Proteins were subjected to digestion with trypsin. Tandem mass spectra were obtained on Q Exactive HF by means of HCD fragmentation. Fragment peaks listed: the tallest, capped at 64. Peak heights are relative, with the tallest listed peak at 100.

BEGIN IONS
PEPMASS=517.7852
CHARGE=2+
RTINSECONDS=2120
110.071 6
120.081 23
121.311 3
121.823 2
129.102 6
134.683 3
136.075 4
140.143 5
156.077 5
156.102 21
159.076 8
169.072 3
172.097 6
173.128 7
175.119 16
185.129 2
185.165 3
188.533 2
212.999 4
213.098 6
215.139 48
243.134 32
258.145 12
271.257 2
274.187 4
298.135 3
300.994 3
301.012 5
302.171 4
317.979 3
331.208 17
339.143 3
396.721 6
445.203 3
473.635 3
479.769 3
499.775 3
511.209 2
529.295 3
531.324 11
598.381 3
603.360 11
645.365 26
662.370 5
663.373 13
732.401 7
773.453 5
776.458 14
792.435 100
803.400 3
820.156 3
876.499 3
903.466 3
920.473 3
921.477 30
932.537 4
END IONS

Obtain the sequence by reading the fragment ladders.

Precursor m/z 517.7852 at 2+ works out to 1033.556 Da neutral mass.

y ions in order from the C-terminus, measured from water plus a proton (19.018):
y1 175.119: +156.101 = R
y2 274.187: +99.068 = V
y3 331.208: +57.021 = G
y? 531.324: +200.116 = possibly L/I + S, or T + V (order not shown)
y? 645.365: +114.041 = N
y? 792.435: +147.070 = F
y? 921.477: +129.042 = E
Taking the last y ion from MH+ leaves 113.09 = L/I

The steps fix LEFN[200.116 Da]GVR, where a mass stands for residues that they leave open. Mass does not tell L from I, so L stands for either.

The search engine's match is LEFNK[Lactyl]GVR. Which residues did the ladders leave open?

K[Lactyl] accounts for the 200.116 gap (calc. 200.116).
Peptide mass: 1033.556 Da (calculated).

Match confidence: fairly confident
Assigned peaks:
mz,ion
120.081,imm. F
175.119,y1
215.139,a2
243.134,b2
258.145,K[Lactyl]G internal
274.187,y2
331.208,y3
396.721,y6(2+)
531.324,y4
645.365,y5
792.435,y6
903.466,y7-H2O
921.477,y7